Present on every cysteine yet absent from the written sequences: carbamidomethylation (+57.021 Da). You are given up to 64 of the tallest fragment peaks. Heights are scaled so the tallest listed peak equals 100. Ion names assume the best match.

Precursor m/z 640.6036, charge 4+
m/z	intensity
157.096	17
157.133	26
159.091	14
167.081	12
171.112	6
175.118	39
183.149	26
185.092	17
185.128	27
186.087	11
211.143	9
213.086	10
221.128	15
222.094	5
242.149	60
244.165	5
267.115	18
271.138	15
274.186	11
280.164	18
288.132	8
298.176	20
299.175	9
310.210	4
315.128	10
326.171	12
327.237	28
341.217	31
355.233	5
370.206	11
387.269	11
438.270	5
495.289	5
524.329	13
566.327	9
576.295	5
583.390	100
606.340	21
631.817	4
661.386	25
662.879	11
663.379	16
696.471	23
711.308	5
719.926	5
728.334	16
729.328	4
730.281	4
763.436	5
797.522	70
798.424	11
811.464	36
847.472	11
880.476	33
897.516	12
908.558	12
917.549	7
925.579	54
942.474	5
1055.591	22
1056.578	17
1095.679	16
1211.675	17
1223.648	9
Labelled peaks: 157.10 b2; 159.09 W immonium; 175.12 y1; 242.15 internal-VAA; 271.14 b3; 274.19 y2; 280.16 internal-IPS-H2O; 298.18 internal-IPS; 315.13 internal-NAE; 341.22 internal-LGVA; 387.27 y3; 524.33 y4; 606.34 y11++; 661.39 y5; 662.88 y12++; 663.38 y12++ iso1; 711.31 b7-NH3; 728.33 b7; 811.46 y15++; 1055.59 y9; 1211.68 y11
Putative IDs:
1. GVNAEWAPIPSLLGVAAVH(ox)HHLVR - 45%

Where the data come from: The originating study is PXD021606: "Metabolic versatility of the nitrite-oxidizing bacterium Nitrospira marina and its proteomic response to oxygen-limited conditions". Sample species: Nitrospira marina Nb-295. Protease: trypsin. The data come from Q Exactive.